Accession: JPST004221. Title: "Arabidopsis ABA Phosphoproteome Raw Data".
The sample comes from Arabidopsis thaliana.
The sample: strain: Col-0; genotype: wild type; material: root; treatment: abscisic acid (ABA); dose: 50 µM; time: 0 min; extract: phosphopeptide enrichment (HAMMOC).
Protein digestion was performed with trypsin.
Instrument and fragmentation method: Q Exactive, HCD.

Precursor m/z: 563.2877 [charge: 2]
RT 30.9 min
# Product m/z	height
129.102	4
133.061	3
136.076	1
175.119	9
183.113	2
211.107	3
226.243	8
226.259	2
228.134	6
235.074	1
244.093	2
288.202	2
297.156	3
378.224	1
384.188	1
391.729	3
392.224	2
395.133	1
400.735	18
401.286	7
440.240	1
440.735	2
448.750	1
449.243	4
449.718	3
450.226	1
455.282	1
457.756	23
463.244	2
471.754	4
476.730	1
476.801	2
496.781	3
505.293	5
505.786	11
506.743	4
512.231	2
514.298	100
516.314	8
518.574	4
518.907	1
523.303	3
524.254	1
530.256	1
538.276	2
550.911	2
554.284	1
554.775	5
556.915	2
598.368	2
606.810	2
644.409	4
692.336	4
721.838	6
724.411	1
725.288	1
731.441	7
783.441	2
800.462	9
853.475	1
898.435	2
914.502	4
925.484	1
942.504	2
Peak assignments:
175.119,y1+ +R
288.202,y2+ +I
401.286,y3+ +L
516.314,y4+ +D
644.409,y5+ +K
731.441,y6+ +S
898.435,y7+ +S[Phospho]
449.718,y7++
506.743,y8++ +N
228.134,b2+ +LN
395.133,b3+ +S[Phospho]
725.288,b6+ +SKD
800.462,y7-H3PO4+
400.735,y7-H3PO4++
914.502,y8-H3PO4+
457.756,y8-H3PO4++
211.107,b2-NH3+
297.156,b3-H3PO4+
384.188,b4-H3PO4+
853.475,b8-H3PO4+
514.298,precursor-H3PO4++
554.284,precursor-H2O++
554.775,precursor-NH3++
Match: LNS[Phospho]SKDLIR (99%)
Theoretical neutral mass: 1124.5591 Da | Explained intensity: 68% | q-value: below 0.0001 | Observed mass: 1124.561 Da